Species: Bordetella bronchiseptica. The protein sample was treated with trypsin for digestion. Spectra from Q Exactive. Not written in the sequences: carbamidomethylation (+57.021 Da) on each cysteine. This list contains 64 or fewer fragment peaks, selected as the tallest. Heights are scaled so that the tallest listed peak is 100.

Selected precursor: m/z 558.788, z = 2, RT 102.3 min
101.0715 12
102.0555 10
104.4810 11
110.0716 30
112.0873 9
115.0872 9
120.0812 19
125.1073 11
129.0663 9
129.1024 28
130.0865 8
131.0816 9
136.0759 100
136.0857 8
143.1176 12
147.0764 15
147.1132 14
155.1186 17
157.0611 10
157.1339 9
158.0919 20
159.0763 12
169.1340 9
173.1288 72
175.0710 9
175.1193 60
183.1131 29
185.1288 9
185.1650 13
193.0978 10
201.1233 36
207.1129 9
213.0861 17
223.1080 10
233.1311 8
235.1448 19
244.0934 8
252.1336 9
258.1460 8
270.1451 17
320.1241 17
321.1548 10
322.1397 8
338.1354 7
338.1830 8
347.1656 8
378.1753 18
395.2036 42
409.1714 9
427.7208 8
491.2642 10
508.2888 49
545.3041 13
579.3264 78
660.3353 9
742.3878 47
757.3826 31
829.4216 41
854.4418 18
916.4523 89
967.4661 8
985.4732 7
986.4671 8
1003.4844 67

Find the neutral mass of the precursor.
1115.561 Da, which is the difference m/z − 1.00728 multiplied by 2.

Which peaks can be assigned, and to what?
{"112.0873": "R-NH3 immonium", "136.0759": "Y immonium", "147.0764": "int(SS-CO)", "157.0611": "int(SS-H2O)", "157.1339": "int(AL-CO)", "158.0919": "y1-NH3", "173.1288": "a2", "175.0710": "int(SS)", "175.1193": "y1", "183.1131": "b2-H2O", "185.1288": "int(AL)", "201.1233": "b2", "270.1451": "b3-H2O", "320.1241": "int(SSY-H2O)", "321.1548": "y2-NH3", "322.1397": "int(SYA)", "338.1354": "int(SSY)", "338.1830": "y2", "378.1753": "y3-NH3", "395.2036": "y3", "409.1714": "int(SSYA)", "491.2642": "y4-NH3", "508.2888": "y4", "579.3264": "y5", "742.3878": "y6", "829.4216": "y7", "916.4523": "y8", "985.4732": "y9-H2O", "986.4671": "y9-NH3", "1003.4844": "y9"}

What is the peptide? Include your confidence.
  LSSSYALGYR	near certain, 99%

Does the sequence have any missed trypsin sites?
None.

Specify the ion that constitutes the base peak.
m/z 136.0759 is labelled Y immonium, which refers to the immonium ion of tyrosine.

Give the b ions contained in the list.
b2.